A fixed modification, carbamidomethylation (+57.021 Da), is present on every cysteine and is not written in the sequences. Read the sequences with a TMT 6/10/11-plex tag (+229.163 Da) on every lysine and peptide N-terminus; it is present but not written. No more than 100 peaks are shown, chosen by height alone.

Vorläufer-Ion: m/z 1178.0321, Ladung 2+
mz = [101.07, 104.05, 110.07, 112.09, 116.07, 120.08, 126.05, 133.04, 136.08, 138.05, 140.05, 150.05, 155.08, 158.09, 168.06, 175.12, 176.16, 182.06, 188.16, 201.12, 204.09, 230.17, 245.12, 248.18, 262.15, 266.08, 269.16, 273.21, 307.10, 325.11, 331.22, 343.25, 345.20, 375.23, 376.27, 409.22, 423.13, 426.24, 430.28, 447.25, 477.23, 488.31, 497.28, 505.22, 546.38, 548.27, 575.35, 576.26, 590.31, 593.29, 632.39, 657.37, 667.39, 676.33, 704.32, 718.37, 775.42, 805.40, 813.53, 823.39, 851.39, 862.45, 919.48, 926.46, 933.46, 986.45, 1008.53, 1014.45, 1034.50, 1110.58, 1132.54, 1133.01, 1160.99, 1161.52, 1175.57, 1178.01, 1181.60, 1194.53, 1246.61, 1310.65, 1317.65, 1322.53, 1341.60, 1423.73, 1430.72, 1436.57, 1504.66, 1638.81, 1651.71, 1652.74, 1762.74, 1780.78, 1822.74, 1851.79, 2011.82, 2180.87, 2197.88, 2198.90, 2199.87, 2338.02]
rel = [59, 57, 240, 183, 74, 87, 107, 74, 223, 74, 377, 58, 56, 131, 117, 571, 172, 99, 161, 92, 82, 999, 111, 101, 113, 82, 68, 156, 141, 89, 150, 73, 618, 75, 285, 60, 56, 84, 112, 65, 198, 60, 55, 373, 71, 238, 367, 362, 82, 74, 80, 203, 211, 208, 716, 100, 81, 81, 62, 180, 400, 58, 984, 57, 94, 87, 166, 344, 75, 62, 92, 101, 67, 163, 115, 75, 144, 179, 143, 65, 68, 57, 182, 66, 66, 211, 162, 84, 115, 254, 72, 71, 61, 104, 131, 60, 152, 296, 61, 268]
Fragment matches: 175.12 y1, 262.15 y2, 375.23 y3, 488.31 y4, 575.35 y5, 775.42 y7, 862.45 y8, 919.48 y9, 1034.50 y10, 1194.53 y11, 1341.60 y12, 1504.66 y13, 345.20 b1, 505.22 b2, 576.26 b3, 704.32 b4, 851.39 b5, 1014.45 b6, 1161.52 b7, 1436.57 b9, 158.09 y1-NH3, 245.12 y2-NH3, 477.23 a2, 548.27 a3, 676.33 a4, 823.39 a5, 201.12 int SL, 423.13 int FCD, 101.07 Imm-Q, 112.09 Imm-R-NH3, 120.08 Imm-F, 133.04 Imm-C(cam), 136.08 Imm-Y, 230.17 cleaved tag
Proposed peptide: DCAQFYFCDGSAESLLSR
Posterior probability: 99%
PTMs: only the fixed ones
Calculated monoisotopic mass: 2354.0510 Da
Cleavages seen: 16 of 17
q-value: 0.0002
Protein: Chitin-binding type-2 domain-containing protein (NEMVEDRAFT_v1g53627, A7S9M9)
Position in protein: 2-19
Protein's organism: Nematostella vectensis
Residues the ladder does not order: A12-E13

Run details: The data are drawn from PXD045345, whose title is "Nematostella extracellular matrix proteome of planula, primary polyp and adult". This one is from Nematostella vectensis. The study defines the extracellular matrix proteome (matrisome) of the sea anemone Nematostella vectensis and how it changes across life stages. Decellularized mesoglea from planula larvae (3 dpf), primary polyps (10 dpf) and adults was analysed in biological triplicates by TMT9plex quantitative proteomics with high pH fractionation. Sample details: material: decellularized mesoglea (extracellular matrix). enzyme=trypsin. Mass spectrometer: Q Exactive.